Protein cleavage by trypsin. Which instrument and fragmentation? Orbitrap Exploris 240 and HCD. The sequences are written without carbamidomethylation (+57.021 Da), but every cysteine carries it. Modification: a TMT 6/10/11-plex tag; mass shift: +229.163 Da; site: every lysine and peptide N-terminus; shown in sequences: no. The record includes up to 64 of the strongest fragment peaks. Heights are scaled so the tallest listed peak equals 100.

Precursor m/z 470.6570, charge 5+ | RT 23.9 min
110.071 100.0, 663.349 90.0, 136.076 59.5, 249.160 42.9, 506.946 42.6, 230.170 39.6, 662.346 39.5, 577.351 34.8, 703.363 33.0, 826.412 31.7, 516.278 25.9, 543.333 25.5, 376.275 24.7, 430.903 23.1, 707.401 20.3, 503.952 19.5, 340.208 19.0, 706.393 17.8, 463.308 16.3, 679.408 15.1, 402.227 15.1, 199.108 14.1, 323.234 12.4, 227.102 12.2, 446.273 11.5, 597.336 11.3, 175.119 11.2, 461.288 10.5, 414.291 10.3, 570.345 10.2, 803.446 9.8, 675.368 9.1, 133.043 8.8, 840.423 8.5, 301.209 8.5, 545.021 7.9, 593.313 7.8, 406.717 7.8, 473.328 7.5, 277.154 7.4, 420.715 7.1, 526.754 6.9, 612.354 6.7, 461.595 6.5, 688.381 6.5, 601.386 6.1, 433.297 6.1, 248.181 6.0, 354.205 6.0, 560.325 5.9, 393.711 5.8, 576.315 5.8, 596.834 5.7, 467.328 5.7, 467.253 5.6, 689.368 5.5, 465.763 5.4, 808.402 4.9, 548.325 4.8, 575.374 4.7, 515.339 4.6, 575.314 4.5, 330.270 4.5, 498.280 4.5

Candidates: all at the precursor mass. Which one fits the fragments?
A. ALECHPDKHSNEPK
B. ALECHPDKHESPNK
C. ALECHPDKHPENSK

C, which is ALECHPDKHPENSK. Matches among the b and y ions: 13 for A, 12 for B and 15 for C.

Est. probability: 0.99
Ions assigned: y1 +K (376.275); y2 +S (463.308); y3 +N (577.351); y4 +E (706.393); y5 +P (803.446); y5++ (402.227); y9+++ (503.952); b1 +A (301.209); b2 +L (414.291); b3 +E (543.333); b4 +C (703.363); b5 +H (840.423); b5++ (420.715); b7++ +PD (526.754); b9+++ +KH (516.278); y3-NH3 (560.325); y4-H2O (688.381); y4-NH3 (689.368); y5-NH3++ (393.711); a3 (515.339); a4 (675.368); precursor-NH3^5 (467.253); internal PDK (570.345); internal HPDK (707.401); immonium H (110.071); immonium C(cam) (133.043); intact tag (230.170)